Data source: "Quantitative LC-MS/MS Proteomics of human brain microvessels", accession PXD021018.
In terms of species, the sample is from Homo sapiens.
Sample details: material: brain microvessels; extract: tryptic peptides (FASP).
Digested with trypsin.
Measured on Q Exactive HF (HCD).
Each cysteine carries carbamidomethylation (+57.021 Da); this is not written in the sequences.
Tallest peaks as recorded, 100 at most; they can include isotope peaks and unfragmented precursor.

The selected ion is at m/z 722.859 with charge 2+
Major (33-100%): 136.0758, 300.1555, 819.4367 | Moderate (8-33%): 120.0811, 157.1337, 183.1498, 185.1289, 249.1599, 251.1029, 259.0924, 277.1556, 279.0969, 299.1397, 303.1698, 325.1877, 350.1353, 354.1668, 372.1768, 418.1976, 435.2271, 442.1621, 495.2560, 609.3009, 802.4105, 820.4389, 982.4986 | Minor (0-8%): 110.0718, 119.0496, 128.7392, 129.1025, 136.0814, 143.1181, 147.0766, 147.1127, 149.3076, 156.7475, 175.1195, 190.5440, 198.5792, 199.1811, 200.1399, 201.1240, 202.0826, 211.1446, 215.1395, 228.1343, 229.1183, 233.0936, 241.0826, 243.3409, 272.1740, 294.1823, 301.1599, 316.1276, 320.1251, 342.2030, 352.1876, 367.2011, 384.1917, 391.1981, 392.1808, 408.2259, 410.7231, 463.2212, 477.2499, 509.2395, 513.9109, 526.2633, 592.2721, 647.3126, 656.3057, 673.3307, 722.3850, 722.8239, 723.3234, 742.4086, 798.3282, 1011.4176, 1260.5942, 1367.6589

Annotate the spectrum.
y1 = 147.11, y2 = 294.18, y3 = 408.23, y4 = 495.26, y5 = 609.30, y7 = 819.44, y8 = 982.50, y10 = 1260.59, b2 = 185.13, b3 = 300.16, b4 = 463.22, y1-H2O = 129.10, y2-NH3 = 277.16, y3-NH3 = 391.20, y4-H2O = 477.25, y5-NH3 = 592.27, y7-NH3 = 802.41, a2 = 157.13, a4 = 435.23, internal PI-CO = 183.15, internal IN-CO = 200.14, internal NS = 202.08, internal PI = 211.14, internal IN = 228.13, internal DY-CO = 251.10, internal DY = 279.10, internal NSN = 316.13, internal PIN = 325.19, internal ADY = 350.14, internal DYY = 442.16, internal PINSN = 526.26, internal PINSNF = 673.33, immonium F = 120.08, immonium Y = 136.08, b3 13C = 301.16, y7 13C = 820.44

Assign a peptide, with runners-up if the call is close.
LADYYPINSNFK - 99%

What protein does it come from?
Electrogenic sodium bicarbonate cotransporter 1 (SLC4A4, Q9Y6R1), residues 607 to 618.

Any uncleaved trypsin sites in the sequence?
Count: 0.

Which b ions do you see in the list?
b2, b3 and b4.